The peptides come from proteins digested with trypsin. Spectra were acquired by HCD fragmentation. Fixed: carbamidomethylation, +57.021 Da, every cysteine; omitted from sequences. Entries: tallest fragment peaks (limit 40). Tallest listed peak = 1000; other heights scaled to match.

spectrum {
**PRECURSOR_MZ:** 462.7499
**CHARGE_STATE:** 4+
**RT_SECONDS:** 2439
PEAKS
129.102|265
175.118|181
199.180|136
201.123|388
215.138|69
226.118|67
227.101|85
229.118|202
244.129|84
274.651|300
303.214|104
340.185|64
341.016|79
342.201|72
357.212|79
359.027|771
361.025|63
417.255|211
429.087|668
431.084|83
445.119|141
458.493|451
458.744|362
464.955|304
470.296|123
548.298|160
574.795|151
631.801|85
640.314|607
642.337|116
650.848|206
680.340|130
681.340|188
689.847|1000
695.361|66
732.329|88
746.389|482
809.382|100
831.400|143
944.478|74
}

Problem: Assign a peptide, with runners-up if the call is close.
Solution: KDLIVMLRDTDMNKR
How sure: high, 99%
Could also be: none close

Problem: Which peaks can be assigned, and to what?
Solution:
689.847: y11++
640.314: y10++
746.389: y12++
458.493: p-NH3++++
201.123: internal DL-CO
458.744: p-NH3++++ isotope
274.651: y4++
417.255: y3
650.848: b11++
229.118: internal DL
681.340: y11-NH3++
175.118: y1
548.298: y4
574.795: y9++
470.296: b4
642.337: b11-NH3++
303.214: y2
631.801: y10-NH3++
227.101: b2-NH3
244.129: b2
357.212: b3
342.201: internal DLI
226.118: b2-H2O
340.185: b3-NH3

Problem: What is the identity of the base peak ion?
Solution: Ion y11++ is the peak at m/z 689.847: the last 11 residues (VMLRDTDMNKR), charge 2+.

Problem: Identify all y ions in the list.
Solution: y1, y2, y3, y4, y9, y10, y11 and y12.

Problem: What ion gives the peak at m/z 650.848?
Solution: The peak at m/z 650.848 comes from b11++, that is, the first 11 residues (KDLIVMLRDTD), charge 2+.

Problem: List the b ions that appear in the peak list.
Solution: b2, b3, b4 and b11.